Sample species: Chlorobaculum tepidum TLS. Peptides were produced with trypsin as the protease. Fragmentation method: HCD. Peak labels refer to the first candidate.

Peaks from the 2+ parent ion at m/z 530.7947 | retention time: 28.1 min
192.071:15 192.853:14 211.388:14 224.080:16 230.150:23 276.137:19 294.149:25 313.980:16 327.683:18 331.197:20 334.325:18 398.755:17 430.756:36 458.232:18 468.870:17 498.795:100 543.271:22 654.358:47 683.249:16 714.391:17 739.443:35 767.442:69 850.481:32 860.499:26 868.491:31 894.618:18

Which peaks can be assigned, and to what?
294.149,y2
860.499,y7
430.756,y7++
458.232,b4
654.358,b6
327.683,b6++
767.442,b7
230.150,y2-CH4SO
276.137,y2-H2O
398.755,y7-CH4SO++
850.481,b8-CH4SO
739.443,a7
498.795,p-CH4SO++

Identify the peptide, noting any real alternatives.
AETRPVLM[+15.9949]K 0.98

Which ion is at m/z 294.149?
Assignment for m/z 294.149: y2, i.e. the last 2 residues (MK), charge 1+.

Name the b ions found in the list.
b4, b6 and b7.

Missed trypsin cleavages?
None were missed.

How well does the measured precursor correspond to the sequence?
From the calculated m/z, 530.7946, an error of +0.2 ppm follows.